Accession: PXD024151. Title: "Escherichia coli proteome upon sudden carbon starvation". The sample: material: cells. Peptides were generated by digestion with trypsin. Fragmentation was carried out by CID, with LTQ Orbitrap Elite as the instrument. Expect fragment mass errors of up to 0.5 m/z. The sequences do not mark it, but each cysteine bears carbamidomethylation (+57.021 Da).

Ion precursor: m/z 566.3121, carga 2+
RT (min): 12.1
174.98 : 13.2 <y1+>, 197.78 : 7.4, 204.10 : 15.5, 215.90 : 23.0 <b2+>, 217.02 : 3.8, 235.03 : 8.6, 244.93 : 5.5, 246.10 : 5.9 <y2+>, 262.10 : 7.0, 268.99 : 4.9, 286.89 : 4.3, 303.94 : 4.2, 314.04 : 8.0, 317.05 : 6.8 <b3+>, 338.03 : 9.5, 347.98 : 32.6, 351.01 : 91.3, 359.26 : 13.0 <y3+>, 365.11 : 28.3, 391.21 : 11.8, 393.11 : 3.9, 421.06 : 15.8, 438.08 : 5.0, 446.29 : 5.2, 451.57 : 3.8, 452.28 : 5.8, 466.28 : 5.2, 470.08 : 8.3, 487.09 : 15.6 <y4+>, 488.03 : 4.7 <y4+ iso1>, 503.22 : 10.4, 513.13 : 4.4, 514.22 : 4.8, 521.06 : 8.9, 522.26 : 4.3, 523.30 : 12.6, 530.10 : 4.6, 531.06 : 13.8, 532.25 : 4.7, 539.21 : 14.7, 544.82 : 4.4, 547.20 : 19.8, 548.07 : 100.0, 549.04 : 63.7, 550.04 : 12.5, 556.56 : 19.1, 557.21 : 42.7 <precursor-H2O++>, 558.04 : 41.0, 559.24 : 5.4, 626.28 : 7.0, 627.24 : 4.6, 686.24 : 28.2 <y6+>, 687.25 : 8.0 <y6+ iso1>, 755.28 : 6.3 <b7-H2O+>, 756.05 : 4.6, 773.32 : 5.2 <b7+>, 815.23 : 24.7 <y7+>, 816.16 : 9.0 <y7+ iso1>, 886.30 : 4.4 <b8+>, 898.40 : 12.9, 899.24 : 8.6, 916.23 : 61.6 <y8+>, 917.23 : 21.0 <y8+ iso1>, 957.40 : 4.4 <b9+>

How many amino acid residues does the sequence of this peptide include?
10 residues long.

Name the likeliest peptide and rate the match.
SKTEQAQLAR
Confidence: 99%

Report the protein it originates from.
Soluble lytic murein transglycosylase (slt, P0AGC4), residues 439 to 448.

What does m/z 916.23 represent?
m/z 916.23 is identified as y8+, representing the last 8 residues (TEQAQLAR), charge 1+.

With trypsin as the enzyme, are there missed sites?
The number of missed sites is 1: after K2.